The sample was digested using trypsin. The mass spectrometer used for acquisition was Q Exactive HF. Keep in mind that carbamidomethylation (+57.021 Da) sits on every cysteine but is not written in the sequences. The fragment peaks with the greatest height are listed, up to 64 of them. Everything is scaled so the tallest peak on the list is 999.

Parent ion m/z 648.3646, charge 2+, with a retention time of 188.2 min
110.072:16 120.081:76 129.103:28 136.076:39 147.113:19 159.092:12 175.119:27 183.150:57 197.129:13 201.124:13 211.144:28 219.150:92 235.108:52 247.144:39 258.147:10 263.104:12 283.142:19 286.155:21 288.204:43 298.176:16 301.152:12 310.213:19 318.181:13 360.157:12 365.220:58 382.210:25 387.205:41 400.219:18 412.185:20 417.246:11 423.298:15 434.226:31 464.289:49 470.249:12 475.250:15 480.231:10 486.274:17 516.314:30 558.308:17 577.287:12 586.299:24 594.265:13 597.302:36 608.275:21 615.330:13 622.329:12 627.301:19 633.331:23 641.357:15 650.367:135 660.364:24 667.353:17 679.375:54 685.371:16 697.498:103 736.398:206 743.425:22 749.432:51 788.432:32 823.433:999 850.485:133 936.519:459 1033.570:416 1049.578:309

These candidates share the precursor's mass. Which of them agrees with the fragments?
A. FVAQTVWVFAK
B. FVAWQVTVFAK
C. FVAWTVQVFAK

A
Totals of matched b and y ions: 9 for A, 6 for B and 6 for C.

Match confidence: high
Annotated peaks: y1 (147.113), y3 (365.220), y4 (464.289), y5 (650.367), y6 (749.432), y7 (850.485), y9 (1049.578), b2 (247.144), b3 (318.181), y1-H2O (129.103), y2-NH3 (201.124), y5-NH3 (633.331), a2 (219.150), int(AQT-H2O) (283.142), int(AQT) (301.152), int(TVW) (387.205), int(VAQT) (400.219), int(TVWV) (486.274), immonium F (120.081), immonium W (159.092)
Likely interfering peptide: DFPLSGYVELR, charge 2, m/z 648.34; its peaks: y1 (175.119), b2 (263.104), y2 (288.204), b3 (360.157), y3 (417.246), y4 (516.314), y5 (679.375), y6 (736.398), y7 (823.433), y8 (936.519), y9 (1033.570)